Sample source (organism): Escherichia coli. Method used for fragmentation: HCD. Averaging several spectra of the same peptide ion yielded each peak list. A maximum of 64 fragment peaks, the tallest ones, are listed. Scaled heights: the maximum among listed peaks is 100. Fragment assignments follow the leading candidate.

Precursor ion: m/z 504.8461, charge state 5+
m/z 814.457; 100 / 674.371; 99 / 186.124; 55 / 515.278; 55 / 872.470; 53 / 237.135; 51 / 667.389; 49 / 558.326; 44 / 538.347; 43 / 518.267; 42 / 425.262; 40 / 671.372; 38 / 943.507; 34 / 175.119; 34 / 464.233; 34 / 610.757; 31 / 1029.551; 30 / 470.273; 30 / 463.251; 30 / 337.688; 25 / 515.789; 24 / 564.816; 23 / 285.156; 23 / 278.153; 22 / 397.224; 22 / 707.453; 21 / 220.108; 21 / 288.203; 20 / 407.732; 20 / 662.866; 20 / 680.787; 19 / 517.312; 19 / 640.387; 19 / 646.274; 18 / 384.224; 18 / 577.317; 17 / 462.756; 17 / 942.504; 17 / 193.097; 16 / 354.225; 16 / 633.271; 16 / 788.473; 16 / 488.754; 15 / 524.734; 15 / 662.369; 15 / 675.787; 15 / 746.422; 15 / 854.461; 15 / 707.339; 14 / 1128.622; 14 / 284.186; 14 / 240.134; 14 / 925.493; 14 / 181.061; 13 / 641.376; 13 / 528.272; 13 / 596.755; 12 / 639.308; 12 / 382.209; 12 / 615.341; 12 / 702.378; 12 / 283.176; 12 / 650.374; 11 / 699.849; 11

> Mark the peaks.
175.119 (y1 +R); 288.203 (y2 +L); 425.262 (y3 +H); 538.347 (y4 +L); 667.389 (y5 +E); 814.457 (y6 +F); 407.732 (y6(2+)); 1029.551 (y8 +SQ); 515.278 (y8(2+)); 615.341 (y10(2+) +SI); 237.135 (b2 +VH); 633.271 (b6); 524.734 (b9(2+) +WTQ); 610.757 (b11(2+) +N(+0.98)G); 646.274 (b12(2+) +A); 925.493 (y7-NH3); 462.756 (y7-H2O(2+)); 463.251 (y7-NH3(2+)); 680.787 (b13-H2O(2+)); 518.267 (int QFEL); 515.789 (y8(2+) isotope)

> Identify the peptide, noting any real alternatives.
VHN(+0.98)SGHWTQN(+0.98)GASISQFELHLR
Reliability: 99%

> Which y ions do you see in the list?
y1, y2, y3, y4, y5, y6, y8 and y10.

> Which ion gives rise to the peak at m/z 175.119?
The peak at m/z 175.119 is the ion y1, which here means the last residue (R), charge 1+.

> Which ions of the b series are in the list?
b2, b6, b9, b11 and b12.

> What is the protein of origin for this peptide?
N5-carboxyaminoimidazole ribonucleotide synthase (purK, P09029), residues 243 to 264.